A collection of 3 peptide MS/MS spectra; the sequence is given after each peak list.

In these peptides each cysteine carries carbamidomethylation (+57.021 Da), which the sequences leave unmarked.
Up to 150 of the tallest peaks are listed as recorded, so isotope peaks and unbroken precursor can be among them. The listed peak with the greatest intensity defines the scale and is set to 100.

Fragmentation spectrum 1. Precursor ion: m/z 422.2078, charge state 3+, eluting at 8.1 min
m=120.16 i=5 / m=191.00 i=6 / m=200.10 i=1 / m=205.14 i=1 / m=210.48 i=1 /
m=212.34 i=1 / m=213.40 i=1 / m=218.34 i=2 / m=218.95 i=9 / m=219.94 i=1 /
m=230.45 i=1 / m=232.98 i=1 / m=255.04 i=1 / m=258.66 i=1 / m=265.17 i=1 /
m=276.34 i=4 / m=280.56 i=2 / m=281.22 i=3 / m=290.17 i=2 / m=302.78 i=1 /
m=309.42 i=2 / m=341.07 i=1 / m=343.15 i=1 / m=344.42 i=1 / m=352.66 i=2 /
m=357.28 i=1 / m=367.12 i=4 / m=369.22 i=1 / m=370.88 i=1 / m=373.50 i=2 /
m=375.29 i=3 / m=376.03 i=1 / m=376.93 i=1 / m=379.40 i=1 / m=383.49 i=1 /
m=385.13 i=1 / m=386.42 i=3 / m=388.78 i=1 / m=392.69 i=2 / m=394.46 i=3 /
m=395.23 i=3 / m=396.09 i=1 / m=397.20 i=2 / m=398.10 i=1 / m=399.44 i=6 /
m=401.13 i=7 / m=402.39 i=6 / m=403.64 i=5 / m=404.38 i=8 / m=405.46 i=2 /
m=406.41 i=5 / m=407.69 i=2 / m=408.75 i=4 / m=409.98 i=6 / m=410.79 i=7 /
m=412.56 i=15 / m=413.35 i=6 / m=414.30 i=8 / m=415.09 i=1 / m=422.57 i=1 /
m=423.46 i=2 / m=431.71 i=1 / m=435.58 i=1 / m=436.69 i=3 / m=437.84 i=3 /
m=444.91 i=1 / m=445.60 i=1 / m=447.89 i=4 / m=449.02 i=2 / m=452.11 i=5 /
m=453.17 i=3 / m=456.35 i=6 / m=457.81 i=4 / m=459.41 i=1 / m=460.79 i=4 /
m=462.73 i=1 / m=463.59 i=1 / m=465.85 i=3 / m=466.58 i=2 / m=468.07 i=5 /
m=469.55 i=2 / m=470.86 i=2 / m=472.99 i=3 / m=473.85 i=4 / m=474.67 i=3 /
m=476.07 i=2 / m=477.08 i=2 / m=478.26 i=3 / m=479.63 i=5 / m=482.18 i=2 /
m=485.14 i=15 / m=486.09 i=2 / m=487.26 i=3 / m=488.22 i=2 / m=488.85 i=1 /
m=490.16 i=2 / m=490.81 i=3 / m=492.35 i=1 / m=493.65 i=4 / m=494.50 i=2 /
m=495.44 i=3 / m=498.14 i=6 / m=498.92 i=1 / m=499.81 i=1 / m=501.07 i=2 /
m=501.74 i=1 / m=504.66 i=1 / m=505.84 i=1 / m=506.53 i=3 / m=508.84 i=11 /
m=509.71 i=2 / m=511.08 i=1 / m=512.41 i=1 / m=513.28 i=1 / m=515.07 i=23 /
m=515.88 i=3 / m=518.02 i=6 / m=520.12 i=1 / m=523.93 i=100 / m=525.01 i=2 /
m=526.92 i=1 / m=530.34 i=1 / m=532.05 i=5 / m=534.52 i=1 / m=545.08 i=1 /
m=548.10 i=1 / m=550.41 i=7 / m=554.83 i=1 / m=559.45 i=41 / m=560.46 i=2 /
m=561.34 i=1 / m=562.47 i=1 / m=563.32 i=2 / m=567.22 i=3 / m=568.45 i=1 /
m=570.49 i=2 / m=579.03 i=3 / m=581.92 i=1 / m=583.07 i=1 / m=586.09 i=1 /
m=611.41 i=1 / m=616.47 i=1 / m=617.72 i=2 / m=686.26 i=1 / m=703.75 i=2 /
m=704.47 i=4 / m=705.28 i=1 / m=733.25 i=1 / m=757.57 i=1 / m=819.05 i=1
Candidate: FAARN[+0.9840]GDQQTR - 0.95
Ions assigned: [(191.00, "a2+"), (218.95, "b2+"), (404.38, "y3+"), (405.46, "y3+ M+1"), (523.93, "y9++"), (559.45, "y10++")]

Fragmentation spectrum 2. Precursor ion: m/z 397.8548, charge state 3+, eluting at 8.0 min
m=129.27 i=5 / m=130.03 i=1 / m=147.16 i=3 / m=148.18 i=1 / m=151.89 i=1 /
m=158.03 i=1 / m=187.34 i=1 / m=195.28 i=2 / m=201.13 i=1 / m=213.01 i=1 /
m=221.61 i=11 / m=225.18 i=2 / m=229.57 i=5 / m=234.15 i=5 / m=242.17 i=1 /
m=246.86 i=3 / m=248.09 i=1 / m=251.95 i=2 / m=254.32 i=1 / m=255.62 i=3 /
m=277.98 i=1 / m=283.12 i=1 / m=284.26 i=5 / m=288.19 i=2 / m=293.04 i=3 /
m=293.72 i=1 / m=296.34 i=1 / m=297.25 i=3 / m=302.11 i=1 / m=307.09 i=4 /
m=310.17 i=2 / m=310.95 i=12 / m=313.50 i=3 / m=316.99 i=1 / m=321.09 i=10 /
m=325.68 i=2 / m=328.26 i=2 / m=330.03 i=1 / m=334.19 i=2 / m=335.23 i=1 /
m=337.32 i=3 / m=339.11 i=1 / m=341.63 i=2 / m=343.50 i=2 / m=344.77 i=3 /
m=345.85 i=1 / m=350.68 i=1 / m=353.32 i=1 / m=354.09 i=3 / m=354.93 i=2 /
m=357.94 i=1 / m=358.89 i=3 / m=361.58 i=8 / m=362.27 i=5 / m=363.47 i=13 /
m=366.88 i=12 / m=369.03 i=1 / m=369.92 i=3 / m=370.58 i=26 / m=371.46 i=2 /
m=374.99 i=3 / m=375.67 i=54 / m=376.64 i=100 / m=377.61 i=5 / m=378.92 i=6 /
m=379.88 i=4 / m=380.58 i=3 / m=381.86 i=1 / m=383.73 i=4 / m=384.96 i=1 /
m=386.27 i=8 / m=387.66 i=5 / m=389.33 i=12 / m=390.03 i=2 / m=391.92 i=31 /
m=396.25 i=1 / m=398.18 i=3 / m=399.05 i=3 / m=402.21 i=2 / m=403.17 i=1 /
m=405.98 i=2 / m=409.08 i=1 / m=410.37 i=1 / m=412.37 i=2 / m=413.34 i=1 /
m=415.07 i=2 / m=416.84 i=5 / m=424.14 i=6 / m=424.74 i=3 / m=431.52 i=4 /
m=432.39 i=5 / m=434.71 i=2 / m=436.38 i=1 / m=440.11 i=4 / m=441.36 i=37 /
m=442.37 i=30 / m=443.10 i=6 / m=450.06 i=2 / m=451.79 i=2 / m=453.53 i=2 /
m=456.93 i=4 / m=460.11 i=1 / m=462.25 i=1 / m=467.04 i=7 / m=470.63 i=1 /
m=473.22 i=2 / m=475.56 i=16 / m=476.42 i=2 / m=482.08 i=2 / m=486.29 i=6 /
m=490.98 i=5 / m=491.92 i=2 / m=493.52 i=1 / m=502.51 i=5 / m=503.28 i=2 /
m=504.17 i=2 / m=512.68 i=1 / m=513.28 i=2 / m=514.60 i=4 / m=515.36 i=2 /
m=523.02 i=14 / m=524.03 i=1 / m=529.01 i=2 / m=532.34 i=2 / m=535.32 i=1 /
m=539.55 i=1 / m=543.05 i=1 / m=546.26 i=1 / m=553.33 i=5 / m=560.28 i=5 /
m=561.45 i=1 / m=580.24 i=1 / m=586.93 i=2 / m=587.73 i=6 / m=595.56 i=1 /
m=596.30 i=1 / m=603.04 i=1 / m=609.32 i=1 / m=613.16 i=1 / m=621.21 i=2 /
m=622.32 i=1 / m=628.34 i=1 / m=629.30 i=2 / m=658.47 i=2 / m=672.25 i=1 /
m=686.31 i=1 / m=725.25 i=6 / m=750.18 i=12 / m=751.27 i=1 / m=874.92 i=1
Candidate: M[+15.9949]M[+31.9898]RPGEPPTK - 0.90
Ions assigned: [(221.61, "y4++"), (310.95, "b2+"), (363.47, "y7++"), (366.88, "b6-H2O++ or b6-NH3++"), (375.67, "b6++"), (391.92, "precursor-H2O+++"), (441.36, "y8++"), (467.04, "b3+"), (523.02, "b9++ or y9++"), (621.21, "b5+"), (725.25, "y7+"), (750.18, "b6+"), (751.27, "b6+ M+1")]

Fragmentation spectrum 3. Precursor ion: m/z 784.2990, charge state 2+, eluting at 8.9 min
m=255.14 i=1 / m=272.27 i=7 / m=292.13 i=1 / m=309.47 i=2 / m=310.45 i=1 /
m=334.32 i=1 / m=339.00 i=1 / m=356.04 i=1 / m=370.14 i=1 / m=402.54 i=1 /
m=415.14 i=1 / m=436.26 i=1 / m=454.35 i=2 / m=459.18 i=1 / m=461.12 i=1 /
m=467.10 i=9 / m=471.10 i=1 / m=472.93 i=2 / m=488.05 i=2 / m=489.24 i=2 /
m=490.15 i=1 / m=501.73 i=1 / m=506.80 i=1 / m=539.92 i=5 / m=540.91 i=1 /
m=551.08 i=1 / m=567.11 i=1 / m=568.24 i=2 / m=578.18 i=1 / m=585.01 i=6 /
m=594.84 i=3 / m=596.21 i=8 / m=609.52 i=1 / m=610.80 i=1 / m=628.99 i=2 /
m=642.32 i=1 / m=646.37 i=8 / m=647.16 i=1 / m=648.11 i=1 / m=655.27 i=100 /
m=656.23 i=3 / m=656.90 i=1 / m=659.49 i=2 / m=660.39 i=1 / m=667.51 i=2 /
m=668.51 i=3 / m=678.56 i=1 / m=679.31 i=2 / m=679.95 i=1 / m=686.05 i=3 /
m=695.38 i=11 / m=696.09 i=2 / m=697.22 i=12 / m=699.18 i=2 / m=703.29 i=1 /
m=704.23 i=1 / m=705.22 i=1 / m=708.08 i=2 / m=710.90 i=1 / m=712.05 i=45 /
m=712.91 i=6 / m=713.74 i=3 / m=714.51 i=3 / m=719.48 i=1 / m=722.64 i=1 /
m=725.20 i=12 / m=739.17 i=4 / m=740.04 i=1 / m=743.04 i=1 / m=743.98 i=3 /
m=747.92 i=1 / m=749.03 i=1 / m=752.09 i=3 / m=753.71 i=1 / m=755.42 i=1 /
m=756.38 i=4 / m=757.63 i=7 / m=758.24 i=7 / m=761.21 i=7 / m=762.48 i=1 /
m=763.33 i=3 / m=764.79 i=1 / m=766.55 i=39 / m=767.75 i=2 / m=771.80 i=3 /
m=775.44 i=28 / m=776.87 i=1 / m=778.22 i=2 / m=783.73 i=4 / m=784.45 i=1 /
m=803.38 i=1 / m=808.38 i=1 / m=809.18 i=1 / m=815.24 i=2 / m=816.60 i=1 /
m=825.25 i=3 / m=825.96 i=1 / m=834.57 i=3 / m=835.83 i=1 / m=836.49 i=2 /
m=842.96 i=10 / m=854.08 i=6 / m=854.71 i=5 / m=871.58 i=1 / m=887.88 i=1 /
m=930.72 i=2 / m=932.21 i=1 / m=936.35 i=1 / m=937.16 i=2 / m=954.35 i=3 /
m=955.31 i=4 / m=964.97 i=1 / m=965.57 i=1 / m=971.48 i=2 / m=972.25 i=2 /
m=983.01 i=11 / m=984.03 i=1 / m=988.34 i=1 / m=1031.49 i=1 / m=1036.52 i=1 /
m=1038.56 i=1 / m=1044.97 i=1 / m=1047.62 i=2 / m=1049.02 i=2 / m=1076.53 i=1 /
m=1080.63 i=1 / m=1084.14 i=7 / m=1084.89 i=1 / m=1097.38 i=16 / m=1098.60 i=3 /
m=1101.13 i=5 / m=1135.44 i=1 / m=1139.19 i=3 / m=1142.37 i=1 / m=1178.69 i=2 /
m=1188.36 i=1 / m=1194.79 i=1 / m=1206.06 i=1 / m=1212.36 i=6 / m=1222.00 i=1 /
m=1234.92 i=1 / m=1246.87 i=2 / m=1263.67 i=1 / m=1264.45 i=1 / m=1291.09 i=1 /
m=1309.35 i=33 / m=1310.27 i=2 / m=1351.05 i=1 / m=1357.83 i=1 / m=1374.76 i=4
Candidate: GSNPDNEEEEM[+31.9898]ER - 0.85
Ions assigned: [(467.10, "y3+"), (585.01, "b6+"), (596.21, "y4+"), (646.37, "y10-H2O++"), (655.27, "y10++"), (696.09, "b7-H2O+"), (697.22, "b7-NH3+"), (712.05, "y11++"), (725.20, "y5+"), (775.44, "precursor-H2O++"), (825.25, "b8-H2O+"), (842.96, "b8+"), (854.08, "y6+"), (954.35, "b9-H2O+"), (955.31, "b9-NH3+"), (983.01, "y7+"), (984.03, "y7+ M+1"), (1084.14, "b10-NH3+"), (1097.38, "y8+"), (1101.13, "b10+"), (1212.36, "y9+"), (1309.35, "y10+"), (1310.27, "y10+ M+1")]

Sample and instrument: Cleavage enzyme: trypsin. Peptides were fragmented with CID and the spectra were recorded on LTQ Orbitrap. Expect fragment mass errors of up to 0.5 m/z.